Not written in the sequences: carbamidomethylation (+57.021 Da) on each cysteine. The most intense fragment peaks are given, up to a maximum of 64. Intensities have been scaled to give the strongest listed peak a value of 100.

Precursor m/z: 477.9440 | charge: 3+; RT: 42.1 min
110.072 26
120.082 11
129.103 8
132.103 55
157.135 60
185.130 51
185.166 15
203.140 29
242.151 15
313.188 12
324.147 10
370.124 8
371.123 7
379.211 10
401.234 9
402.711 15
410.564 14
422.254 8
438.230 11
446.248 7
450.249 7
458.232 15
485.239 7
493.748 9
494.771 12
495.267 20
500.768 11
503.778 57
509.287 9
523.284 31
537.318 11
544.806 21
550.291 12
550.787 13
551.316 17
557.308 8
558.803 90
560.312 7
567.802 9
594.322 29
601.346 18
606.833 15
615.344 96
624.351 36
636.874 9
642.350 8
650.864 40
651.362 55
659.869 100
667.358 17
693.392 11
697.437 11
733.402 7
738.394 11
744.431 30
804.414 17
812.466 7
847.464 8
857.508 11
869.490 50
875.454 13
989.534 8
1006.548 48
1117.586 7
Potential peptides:
1. IALQHGDRPLQAL - high
Modified residues: none | Elemental formula: C63H106N20O18 | Share of listed intensity explained: 67% | Cleavages seen: 12 of 12 | From protein: 43 kDa receptor-associated protein of the synapse (RAPSN, Q13702) | Protein's organism: Homo sapiens | Precursor neutral mass: 1430.810 Da | Residues the ladder does not order: none
Ion assignments: 110.072 H immonium | 132.103 y1 | 157.135 a2 | 185.130 b2 | 203.140 y2 | 242.151 internal LQ | 313.188 y3-18 | 379.211 internal LQH | 446.248 b8^2+ | 450.249 internal ALQH | 494.771 b9^2+ | 495.267 y9-17^2+ | 503.778 y9^2+ | 551.316 b10^2+ | 558.803 y10-18^2+ | 567.802 y10^2+ | 606.833 b11-17^2+ | 615.344 b11^2+ | 624.351 y11^2+ | 642.350 b12-17^2+ | 650.864 b12^2+ | 651.362 y12-17^2+ | 659.869 y12^2+ | 697.437 y6 | 812.466 y7 | 869.490 y8 | 1006.548 y9 | 1117.586 y10-17

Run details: Sample species: Homo sapiens. Fragmented by HCD.